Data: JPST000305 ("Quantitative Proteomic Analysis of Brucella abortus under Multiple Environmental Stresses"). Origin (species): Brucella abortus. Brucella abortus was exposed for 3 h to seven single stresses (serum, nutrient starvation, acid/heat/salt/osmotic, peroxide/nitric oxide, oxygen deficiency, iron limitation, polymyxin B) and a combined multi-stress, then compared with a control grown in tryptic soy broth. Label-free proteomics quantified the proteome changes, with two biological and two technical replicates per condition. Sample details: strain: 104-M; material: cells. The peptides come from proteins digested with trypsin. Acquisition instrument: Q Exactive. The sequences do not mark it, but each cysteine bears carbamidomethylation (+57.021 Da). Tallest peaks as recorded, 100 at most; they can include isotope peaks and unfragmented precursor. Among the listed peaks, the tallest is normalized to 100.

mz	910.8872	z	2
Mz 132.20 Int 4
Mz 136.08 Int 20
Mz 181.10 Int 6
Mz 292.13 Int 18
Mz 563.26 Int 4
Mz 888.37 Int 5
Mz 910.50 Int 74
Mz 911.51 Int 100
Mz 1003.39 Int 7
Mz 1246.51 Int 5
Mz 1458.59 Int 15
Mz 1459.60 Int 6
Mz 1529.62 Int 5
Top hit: YQAPDGSVDYYNEDGK
Est. probability: 0.90
Molecular formula: C79H109N19O31; Calculated monoisotopic mass: 1819.7537 Da; Error: +3.4 ppm; Protein: Peptidase, M23/M37 family (BruAb1_1840, Q57B30); Protein positions: 460-475; Taxon: Brucella abortus; Observed mass: 1819.760 Da
Labelled peaks: 136.08: immonium Y, 292.13: b2, 1458.59: y13, 1003.39: y8, 1459.60: y13 M+1, 1529.62: y14, 1246.51: y11, 888.37: y7